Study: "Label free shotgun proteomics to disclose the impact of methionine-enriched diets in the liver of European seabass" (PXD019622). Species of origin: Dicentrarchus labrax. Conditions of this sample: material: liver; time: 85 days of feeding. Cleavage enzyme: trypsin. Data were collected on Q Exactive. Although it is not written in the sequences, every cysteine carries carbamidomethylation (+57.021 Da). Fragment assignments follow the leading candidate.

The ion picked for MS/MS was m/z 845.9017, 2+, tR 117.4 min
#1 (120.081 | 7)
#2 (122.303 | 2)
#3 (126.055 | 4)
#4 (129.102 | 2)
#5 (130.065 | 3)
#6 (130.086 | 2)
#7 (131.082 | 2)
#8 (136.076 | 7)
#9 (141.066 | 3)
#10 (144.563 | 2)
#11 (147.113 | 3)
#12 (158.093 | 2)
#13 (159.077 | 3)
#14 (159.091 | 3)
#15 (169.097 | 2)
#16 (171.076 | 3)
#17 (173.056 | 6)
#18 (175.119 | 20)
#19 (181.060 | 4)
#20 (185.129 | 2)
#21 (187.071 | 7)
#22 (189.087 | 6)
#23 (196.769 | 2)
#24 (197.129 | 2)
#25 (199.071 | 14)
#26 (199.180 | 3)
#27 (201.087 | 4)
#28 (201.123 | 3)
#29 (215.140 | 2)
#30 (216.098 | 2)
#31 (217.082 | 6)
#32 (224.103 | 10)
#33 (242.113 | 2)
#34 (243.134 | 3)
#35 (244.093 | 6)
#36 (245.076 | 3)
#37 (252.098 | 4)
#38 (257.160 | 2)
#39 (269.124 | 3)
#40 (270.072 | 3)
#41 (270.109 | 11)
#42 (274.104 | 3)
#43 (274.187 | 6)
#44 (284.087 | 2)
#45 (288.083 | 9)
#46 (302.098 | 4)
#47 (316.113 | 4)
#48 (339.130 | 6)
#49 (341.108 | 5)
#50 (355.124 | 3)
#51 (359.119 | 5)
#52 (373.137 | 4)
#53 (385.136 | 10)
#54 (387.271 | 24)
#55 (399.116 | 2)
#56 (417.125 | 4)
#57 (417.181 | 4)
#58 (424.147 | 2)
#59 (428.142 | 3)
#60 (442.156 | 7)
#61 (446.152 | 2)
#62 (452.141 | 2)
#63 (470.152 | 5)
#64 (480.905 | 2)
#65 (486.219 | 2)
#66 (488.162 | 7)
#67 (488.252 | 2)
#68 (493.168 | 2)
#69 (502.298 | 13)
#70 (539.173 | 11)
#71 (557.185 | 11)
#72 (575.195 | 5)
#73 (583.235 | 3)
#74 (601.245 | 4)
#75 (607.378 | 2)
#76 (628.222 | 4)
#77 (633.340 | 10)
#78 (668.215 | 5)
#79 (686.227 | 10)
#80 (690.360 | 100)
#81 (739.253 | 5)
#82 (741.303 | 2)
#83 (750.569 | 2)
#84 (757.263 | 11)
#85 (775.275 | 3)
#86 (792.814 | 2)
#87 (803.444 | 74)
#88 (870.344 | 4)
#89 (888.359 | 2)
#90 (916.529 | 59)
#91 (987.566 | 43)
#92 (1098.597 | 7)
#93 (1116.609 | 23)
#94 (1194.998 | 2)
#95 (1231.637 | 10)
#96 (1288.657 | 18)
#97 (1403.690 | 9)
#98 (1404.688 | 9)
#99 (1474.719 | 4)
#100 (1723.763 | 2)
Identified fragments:
  131.082 SA-CO internal
  141.066 SA-H2O internal
  158.093 y1-NH3
  159.077 SA internal
  173.056 DG internal
  175.119 y1
  185.129 AL internal
  187.071 AD internal
  189.087 a2
  199.071 b2-H2O
  201.087 EA internal
  217.082 b2
  244.093 ADG internal
  245.076 DE internal
  257.160 y2-NH3
  270.109 b3-H2O
  274.104 SAD internal
  274.187 y2
  284.087 GDE-H2O internal
  288.083 DGD internal
  302.098 GDE internal
  316.113 DEA internal
  359.119 ADGD internal
  373.137 GDEA internal
  385.136 b4-H2O
  387.271 y3
  417.125 DGDE internal
  417.181 LGMD internal
  442.156 b5-H2O
  502.298 y4
  557.185 b6-H2O
  575.195 b6
  633.340 y5
  686.227 b7-H2O
  690.360 y6
  757.263 b8-H2O
  775.275 b8
  803.444 y7
  870.344 b9-H2O
  888.359 b9
  916.529 y8
  987.566 y9
  1098.597 y10-H2O
  1116.609 y10
  1231.637 y11
  1288.657 y12
  1403.690 y13
  1404.688 y13 M+1
  1474.719 y14
Putative peptide: ESADGDEALLGMDLVR - very strong
Modified residues: none | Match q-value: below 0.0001